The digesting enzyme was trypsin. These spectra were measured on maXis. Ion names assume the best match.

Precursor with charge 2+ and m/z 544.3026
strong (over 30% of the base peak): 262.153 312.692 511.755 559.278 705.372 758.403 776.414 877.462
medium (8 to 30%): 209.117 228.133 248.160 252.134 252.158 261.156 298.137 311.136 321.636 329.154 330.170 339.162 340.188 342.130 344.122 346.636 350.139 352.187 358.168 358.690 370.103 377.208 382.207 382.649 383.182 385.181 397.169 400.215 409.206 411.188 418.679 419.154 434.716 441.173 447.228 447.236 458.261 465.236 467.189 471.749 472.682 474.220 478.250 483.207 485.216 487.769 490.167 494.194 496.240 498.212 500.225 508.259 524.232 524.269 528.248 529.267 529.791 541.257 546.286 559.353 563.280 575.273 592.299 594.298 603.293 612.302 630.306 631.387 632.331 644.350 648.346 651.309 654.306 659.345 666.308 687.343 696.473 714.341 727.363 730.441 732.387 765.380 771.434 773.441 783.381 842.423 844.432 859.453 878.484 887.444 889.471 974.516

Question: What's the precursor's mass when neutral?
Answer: 1086.591 Da, where the mass equals 2 times (m/z − 1.00728).

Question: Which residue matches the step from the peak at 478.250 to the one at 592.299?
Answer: Delta = 114.049; match: asparagine (N) (residue mass 114.043).

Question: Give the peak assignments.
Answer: y2 +TK = 248.16 | y3 +E = 377.21 | y4 +T = 478.25 | y5 +N = 592.30 | y6 +L = 705.37 | y7 +A = 776.41 | y8 +T = 877.46 | y9 +P = 974.52 | y9++ = 487.77 | y5-NH3 = 575.27 | y7-H2O = 758.40 | y8-H2O = 859.45

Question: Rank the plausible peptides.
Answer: LPTALNTETK 0.99

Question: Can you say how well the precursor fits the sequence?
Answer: Expected m/z 544.3033; deviation -1.3 ppm.

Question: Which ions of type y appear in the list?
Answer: y2, y3, y4, y5, y6, y7, y8 and y9.

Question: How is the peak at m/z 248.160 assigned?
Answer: m/z 248.160 is identified as y2, representing the last 2 residues (TK), charge 1+.